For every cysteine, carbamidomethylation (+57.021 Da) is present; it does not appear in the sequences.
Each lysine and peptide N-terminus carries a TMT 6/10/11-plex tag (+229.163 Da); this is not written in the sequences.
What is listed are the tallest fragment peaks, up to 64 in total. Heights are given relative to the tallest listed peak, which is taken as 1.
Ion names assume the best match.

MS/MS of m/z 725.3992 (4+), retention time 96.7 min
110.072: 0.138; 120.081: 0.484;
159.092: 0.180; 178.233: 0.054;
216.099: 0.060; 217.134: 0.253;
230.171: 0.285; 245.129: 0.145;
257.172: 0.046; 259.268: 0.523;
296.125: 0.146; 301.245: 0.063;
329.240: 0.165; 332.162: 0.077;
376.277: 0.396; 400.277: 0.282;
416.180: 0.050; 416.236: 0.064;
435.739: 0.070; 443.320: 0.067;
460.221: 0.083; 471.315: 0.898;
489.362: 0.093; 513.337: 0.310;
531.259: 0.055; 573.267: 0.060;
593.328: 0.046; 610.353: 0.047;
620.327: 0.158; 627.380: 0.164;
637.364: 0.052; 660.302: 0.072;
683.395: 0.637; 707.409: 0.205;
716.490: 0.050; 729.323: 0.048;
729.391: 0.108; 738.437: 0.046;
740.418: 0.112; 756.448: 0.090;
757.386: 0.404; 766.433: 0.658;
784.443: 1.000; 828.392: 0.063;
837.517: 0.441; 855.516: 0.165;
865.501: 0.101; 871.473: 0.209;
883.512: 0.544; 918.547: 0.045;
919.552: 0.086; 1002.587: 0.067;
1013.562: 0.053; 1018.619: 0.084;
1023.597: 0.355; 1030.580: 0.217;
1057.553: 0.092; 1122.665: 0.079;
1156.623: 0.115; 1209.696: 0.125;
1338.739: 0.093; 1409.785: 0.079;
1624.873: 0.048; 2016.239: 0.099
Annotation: 376.277 = y1+ +K; 513.337 = y2+ +H; 257.172 = y2++; 627.380 = y3+ +N; 837.517 = y5+ +LP; 1023.597 = y6+ +W; 1122.665 = y7+ +V; 1209.696 = y8+ +S; 1338.739 = y9+ +E; 1409.785 = y10+ +A; 1624.873 = y12+ +SQ; 329.240 = b1+ +V; 400.277 = b2+ +A; 471.315 = b3+ +A; 683.395 = b5+ +PD; 784.443 = b6+ +T; 883.512 = b7+ +V; 1030.580 = b8+ +F; 610.353 = y3-NH3+; 707.409 = y4-NH3+; 766.433 = b6-H2O+; 865.501 = b7-H2O+; 301.245 = a1+; 443.320 = a3+; 756.448 = a6+; 855.516 = a7+; 1002.587 = a8+; 216.099 = int. SQ; 217.134 = int. FP-CO; 245.129 = int. FP; 332.162 = int. PFS; 416.180 = int. SQAE; 460.221 = int. PFSQ; 531.259 = int. PFSQA; 660.302 = int. PFSQAE; 110.072 = imm. H; 120.081 = imm. F; 159.092 = imm. W; 230.171 = intact tag
Match: VAAPDTVFPFSQAESVWLPNHK, fairly confident, 90%
PTMs: only the fixed ones
Chemical formula: C130[13C]8H206N30[15N]2O36
Precursor error: +6.7 ppm
Explained intensity: 76%
Order not shown by the fragments: P4-D5, P9-F10, S11-Q12, L18-P19

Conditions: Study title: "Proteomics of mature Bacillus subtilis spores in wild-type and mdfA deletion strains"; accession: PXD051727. This one is from Bacillus subtilis PY79. Sample details: strain: PY79; material: mature spores; extract: high pH reversed-phase peptide fraction; fraction: 6. Cleaved with trypsin. Acquisition was done on Orbitrap Fusion.